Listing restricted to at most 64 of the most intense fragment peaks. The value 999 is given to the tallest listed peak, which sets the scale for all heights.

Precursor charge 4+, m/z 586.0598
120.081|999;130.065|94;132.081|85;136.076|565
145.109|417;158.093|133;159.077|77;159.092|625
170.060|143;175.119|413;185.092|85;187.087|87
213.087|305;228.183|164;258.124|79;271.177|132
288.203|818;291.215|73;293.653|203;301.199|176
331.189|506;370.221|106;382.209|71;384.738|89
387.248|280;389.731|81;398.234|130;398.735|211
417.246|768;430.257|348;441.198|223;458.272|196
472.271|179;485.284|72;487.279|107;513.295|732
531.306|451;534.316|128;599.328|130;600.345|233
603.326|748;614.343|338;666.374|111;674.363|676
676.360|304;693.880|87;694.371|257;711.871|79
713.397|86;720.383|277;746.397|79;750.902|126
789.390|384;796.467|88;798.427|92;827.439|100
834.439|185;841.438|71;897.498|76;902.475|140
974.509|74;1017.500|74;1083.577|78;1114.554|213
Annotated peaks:
* 175.119 = y1 +R
* 288.203 = y2 +L
* 417.246 = y3 +E
* 603.326 = y4 +W
* 674.363 = y5 +A
* 789.390 = y6 +D
* 902.475 = y7 +I
* 1017.500 = y8 +D
* 1114.554 = y9 +P
* 693.880 = y10++ +K(+144.10)
* 750.902 = y11++ +N
* 331.189 = b1 +(+144.10)-W
* 430.257 = b2 +V
* 531.306 = b3 +T
* 694.371 = b4 +Y
* 841.438 = b5 +F
* 614.343 = b7++ +NK(+144.10)
* 720.383 = b9++ +PD
* 834.439 = b11++ +ID
* 158.093 = y1-NH3
* 271.177 = y2-NH3
* 293.653 = y4-NH3++
* 513.295 = b3-H2O
* 676.360 = b4-H2O
* 711.871 = b9-NH3++
* 666.374 = a4
* 185.092 = internal PD-CO
* 213.087 = internal PD
* 258.124 = internal AW
* 387.248 = internal NK(+144.10)
* 441.198 = internal PDID
* 485.284 = internal K(+144.10)PD
* 534.316 = internal FNK(+144.10)
* 599.328 = internal NK(+144.10)PD
* 120.081 = immonium F
* 136.076 = immonium Y
* 159.092 = immonium W
* 145.109 = whole tag
Putative IDs:
1) (+144.10)-WVTYFNK(+144.10)PDIDAWELR (99%)
Formula: C106[13C]6H161N25[15N]2O28; Precursor error: -1.9 ppm; Intensity explained: 81%; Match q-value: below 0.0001; From protein: Cytochrome c oxidase subunit 5A, mitochondrial (Cox5a, P12787); Organism: Mus musculus; Precursor neutral mass: 2340.210 Da

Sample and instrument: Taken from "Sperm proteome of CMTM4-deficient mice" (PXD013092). organism=Mus musculus. Pooled sperm proteins reduced with DTT, alkylated with iodoacetamide, trypsin digested overnight, iTRAQ labelled; analysed on a Q Exactive. The sample: material: sperm; itraq mix: Cmtm4 knockout and wild type. Proteolytic enzyme: trypsin. Instrument used: Q Exactive.